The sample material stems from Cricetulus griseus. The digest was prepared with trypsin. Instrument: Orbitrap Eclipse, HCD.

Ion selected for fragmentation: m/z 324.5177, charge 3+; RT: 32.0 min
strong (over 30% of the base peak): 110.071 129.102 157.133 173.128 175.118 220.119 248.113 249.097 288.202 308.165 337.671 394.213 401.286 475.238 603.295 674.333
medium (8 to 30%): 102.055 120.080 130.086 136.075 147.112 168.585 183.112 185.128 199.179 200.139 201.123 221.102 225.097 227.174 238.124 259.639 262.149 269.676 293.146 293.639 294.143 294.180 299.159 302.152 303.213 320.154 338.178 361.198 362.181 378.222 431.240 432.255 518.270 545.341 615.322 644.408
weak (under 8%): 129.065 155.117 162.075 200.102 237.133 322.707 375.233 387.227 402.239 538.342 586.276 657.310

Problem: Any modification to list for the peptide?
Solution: No.

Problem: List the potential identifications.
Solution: ALLAQHYR
Assignment confidence: very strong, 99%
Runners-up: none

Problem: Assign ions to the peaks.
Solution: 110.071 is immonium H; 136.075 is immonium Y; 157.133 is a2; 175.118 is y1; 185.128 is b2; 238.124 is y3++; 293.639 is y4-NH3++; 302.152 is y4++; 337.671 is y5++; 338.178 is y2; 394.213 is y6++; 475.238 is y3; 586.276 is y4-NH3; 603.295 is y4; 657.310 is y5-NH3; 674.333 is y5

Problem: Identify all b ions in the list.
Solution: b2.

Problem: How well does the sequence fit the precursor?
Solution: The calculated m/z comes out at 324.5189, for an error of -3.7 ppm.

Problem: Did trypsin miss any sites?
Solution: None present.

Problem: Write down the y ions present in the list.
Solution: y1, y2, y3, y4, y5 and y6.